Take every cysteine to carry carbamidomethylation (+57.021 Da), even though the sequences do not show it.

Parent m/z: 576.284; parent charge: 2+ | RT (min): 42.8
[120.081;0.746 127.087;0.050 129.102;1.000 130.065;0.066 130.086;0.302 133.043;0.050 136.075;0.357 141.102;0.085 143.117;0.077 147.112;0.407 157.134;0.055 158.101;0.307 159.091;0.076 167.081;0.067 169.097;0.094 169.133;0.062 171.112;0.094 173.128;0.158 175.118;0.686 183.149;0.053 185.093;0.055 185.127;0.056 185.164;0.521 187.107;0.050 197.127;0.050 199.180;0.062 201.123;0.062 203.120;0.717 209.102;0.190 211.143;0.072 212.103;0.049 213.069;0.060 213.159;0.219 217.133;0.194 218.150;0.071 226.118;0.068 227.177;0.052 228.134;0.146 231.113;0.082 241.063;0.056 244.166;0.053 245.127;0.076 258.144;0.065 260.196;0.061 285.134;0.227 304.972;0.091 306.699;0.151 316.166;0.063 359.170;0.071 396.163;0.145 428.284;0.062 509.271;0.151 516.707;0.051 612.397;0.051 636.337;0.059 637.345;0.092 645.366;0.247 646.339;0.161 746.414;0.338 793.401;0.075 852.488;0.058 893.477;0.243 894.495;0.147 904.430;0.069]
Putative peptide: MVQFHFTNK [99%]
Modifications: none; Chemical formula: C53H78N14O13S; Backbone bonds with an ion: 5 of 8; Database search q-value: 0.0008; Protein's organism: Mus musculus; Measured neutral mass: 1150.553 Da
Fragment ions:
[120.081;0.746[immonium F] 127.087;0.050[none] 129.102;1.000[y1-H2O] 130.065;0.066[none] 130.086;0.302[y1-NH3] 133.043;0.050[none] 136.075;0.357[none] 141.102;0.085[none] 143.117;0.077[none] 147.112;0.407[y1] 157.134;0.055[none] 158.101;0.307[none] 159.091;0.076[none] 167.081;0.067[none] 169.097;0.094[none] 169.133;0.062[none] 171.112;0.094[none] 173.128;0.158[none] 175.118;0.686[none] 183.149;0.053[none] 185.093;0.055[none] 185.127;0.056[none] 185.164;0.521[none] 187.107;0.050[none] 197.127;0.050[none] 199.180;0.062[none] 201.123;0.062[none] 203.120;0.717[a2] 209.102;0.190[none] 211.143;0.072[none] 212.103;0.049[none] 213.069;0.060[none] 213.159;0.219[none] 217.133;0.194[none] 218.150;0.071[none] 226.118;0.068[none] 227.177;0.052[none] 228.134;0.146[none] 231.113;0.082[b2] 241.063;0.056[none] 244.166;0.053[none] 245.127;0.076[none] 258.144;0.065[none] 260.196;0.061[none] 285.134;0.227[none] 304.972;0.091[none] 306.699;0.151[none] 316.166;0.063[none] 359.170;0.071[b3] 396.163;0.145[none] 428.284;0.062[none] 509.271;0.151[y4] 516.707;0.051[none] 612.397;0.051[none] 636.337;0.059[none] 637.345;0.092[none] 645.366;0.247[none] 646.339;0.161[y5] 746.414;0.338[none] 793.401;0.075[y6] 852.488;0.058[none] 893.477;0.243[none] 894.495;0.147[none] 904.430;0.069[y7-NH3]]

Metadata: organism=Mus musculus. Recorded for this sample: material: male germ cells; fraction: fraction 5. Digested with trypsin. Spectra from Q Exactive HF, fragmentation method HCD.